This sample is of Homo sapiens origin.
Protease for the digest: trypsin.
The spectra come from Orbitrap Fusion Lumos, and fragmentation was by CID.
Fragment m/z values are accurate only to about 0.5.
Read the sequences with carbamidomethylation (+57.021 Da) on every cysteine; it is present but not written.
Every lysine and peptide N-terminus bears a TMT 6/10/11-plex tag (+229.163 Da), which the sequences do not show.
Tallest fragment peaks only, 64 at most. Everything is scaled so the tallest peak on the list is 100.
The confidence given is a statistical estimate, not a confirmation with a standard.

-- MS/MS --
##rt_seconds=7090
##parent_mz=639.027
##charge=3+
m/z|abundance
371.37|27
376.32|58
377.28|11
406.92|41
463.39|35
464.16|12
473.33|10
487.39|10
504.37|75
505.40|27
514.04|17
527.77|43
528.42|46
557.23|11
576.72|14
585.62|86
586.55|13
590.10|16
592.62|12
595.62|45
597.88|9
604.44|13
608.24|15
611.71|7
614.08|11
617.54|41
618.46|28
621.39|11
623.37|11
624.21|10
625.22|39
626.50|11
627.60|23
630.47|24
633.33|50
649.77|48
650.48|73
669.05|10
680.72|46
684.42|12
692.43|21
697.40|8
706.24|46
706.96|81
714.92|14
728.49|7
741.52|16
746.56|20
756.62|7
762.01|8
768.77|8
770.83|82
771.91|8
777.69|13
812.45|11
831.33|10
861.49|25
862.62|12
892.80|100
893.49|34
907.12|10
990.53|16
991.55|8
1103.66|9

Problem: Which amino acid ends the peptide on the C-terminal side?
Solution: Lysine, written K.

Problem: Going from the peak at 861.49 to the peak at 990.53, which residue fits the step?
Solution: The interval measures 129.04 and matches glutamate (E), residue mass 129.04.

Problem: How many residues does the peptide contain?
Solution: Residues: 12.

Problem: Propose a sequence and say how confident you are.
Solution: QVFHALEDELQK [0.99]

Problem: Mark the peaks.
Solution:
371.37: b4^2+
376.32: y1
377.28: y1 iso1
406.92: b5^2+
463.39: b6^2+
504.37: y2
505.40: y2 iso1
527.77: b7^2+
585.62: b8^2+
604.44: b3
617.54: y3
633.33: p-18^3+
649.77: b9^2+
697.40: b10-18^2+
706.24: b10^2+
728.49: y4-18
741.52: b4
746.56: y4
770.83: b11^2+
812.45: b5
861.49: y5
862.62: y5 iso1
990.53: y6
991.55: y6 iso1
1103.66: y7